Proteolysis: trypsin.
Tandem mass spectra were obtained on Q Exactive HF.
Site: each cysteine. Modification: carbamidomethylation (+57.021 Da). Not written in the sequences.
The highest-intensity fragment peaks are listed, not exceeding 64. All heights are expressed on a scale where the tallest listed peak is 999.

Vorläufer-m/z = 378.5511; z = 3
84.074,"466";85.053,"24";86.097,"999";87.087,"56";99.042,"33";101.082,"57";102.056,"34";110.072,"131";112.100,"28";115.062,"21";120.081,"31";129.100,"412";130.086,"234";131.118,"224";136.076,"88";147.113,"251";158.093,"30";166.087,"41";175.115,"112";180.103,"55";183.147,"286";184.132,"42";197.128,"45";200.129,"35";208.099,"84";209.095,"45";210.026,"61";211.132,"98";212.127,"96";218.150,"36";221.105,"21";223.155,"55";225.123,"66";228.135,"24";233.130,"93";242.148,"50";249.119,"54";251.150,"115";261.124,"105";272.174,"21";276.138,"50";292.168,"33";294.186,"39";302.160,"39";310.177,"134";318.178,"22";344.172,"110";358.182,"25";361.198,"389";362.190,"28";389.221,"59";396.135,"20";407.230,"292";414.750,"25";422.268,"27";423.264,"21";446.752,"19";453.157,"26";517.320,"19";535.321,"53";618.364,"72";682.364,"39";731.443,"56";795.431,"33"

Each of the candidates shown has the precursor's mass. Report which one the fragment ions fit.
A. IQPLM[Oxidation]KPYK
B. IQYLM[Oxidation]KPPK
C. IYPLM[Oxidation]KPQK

It's A: IQPLM[Oxidation]KPYK. Matched b and y ions: 8 for A, 3 for B and 1 for C.

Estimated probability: 99%
What each peak is: y1 at 147.113, y2 at 310.177, y3 at 407.230, y4 at 535.321, y5 at 682.364, y6 at 795.431, y7++ at 446.752, b2 at 242.148, y1-NH3 at 130.086, y2-H2O at 292.168, y3-H2O at 389.221, y5-CH4SO at 618.364, y6-CH4SO at 731.443, y7-CH4SO++ at 414.750, b2-NH3 at 225.123, int PLM[Oxidation] at 358.182, imm L/I at 86.097, imm Y at 136.076